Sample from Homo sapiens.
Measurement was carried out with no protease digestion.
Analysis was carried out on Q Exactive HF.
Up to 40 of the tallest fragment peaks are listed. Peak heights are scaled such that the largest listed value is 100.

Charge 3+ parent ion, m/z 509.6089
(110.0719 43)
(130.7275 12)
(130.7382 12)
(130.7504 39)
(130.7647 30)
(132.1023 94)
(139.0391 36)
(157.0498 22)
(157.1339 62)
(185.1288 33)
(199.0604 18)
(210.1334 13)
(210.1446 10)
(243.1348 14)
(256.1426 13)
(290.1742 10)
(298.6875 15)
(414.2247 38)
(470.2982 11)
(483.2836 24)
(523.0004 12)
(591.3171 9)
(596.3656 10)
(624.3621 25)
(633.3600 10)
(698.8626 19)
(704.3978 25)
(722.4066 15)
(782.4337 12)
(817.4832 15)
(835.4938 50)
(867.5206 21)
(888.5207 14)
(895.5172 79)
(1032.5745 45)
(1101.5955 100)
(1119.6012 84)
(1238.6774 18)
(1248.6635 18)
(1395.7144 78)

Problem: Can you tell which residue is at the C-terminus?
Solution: Leucine or isoleucine, written L/I.

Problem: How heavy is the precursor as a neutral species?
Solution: Neutral mass = 3 × (m/z − 1.00728) = 1525.805 Da.

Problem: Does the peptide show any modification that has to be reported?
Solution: Modifications to report: none.

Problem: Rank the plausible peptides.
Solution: WRAPIASIHSFEL - 99%

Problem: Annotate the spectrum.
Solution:
b10-H2O	1101.5955
y1	132.1023
b10	1119.6012
b8	895.5172
b12	1395.7144
internal-IA-CO	157.1339
b9	1032.5745
Imm-H	110.0719
b3	414.2247
internal-IA	185.1288
b5	624.3621
a8	867.5206
b11-H2O	1248.6635
y2-H2O	243.1348
b4 2+	256.1426
b7	782.4337
a5	596.3656

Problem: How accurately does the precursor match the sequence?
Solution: Calculation gives m/z 509.6087, hence an error of +0.5 ppm.

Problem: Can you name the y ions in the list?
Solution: y1.